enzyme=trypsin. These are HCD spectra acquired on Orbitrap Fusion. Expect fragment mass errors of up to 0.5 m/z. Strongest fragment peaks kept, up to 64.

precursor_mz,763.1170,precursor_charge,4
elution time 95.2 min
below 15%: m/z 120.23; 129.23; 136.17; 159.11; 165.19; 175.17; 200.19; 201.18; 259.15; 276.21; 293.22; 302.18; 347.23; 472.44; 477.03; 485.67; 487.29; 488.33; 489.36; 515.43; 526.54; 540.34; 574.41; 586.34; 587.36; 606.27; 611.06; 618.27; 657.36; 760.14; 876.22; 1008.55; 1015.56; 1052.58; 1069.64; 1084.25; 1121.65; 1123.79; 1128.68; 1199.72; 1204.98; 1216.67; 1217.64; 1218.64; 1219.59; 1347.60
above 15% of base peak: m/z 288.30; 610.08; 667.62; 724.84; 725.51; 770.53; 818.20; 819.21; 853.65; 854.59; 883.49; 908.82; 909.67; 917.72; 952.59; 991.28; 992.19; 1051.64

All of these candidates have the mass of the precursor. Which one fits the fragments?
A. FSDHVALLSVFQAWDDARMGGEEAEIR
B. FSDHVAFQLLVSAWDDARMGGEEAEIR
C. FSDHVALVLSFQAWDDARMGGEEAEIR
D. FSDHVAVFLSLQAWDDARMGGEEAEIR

Option: A; peptide: FSDHVALLSVFQAWDDARMGGEEAEIR. The b and y ion matches total 24 for A, 18 for B, 21 for C and 19 for D.

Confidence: 0.99
Peak assignments:
| m/z | ion |
|---|---|
| 175.17 | y1 |
| 288.30 | y2 |
| 488.33 | y4 |
| 574.41 | y10++ |
| 610.08 | y11++ |
| 667.62 | y12++ |
| 724.84 | y13++ |
| 818.20 | y14++ |
| 853.65 | y15++ |
| 917.72 | y16++ |
| 991.28 | y17++ |
| 1084.25 | y19++ |
| 487.29 | b4 |
| 586.34 | b5 |
| 657.36 | b6 |
| 770.53 | b7 |
| 883.49 | b8 |
| 1069.64 | b10 |
| 1216.67 | b11 |
| 1051.64 | b10-H2O |
| 120.23 | imm F |
| 159.11 | imm W |
| 587.36 | b5 iso1 |
| 1052.58 | b10-H2O iso1 |